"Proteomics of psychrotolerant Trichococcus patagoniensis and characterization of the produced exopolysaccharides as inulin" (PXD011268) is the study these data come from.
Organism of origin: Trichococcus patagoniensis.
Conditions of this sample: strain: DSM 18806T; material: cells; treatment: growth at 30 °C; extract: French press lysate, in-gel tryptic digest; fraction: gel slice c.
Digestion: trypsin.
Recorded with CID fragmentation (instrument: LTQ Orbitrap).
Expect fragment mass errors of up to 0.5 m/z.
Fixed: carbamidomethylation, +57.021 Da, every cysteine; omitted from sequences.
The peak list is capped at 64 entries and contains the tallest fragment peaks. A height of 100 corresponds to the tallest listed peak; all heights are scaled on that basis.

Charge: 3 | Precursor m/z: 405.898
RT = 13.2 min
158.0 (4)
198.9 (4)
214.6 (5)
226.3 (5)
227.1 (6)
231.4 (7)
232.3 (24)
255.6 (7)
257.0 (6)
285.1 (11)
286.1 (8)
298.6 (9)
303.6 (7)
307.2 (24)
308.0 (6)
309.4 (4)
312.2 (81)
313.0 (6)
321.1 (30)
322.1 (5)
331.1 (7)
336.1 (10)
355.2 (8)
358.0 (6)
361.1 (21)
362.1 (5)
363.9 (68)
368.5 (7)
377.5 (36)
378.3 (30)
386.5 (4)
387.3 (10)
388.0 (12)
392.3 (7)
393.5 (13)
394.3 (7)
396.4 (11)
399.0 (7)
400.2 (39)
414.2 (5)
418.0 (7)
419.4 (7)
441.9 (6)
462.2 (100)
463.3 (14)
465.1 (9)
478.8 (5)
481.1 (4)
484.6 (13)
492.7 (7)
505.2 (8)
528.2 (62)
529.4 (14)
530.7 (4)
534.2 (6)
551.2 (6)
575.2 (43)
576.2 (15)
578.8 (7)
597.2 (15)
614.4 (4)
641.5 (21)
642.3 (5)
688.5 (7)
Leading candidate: RGADKLITEGR (99%)
Modified residues: none | Bonds covered: 6 of 10 | Protein match: Pseudouridine synthase (C8U37_11830, A0A2T5IEI8) | Residues: 16-26 | Taxon: Trichococcus patagoniensis | Measured neutral mass: 1214.672 Da
Interpreted peaks: y4 462.2; b6-H2O++ 312.2; b5 528.2; y5 575.2; b7++ 377.5; b6++ 321.1; y2 232.3; y3 361.1; b6 641.5; y5 iso1 576.2; b5 iso1 529.4; y4 iso1 463.3; b3 285.1; y6 688.5; y3 iso1 362.1; b6 iso1 642.3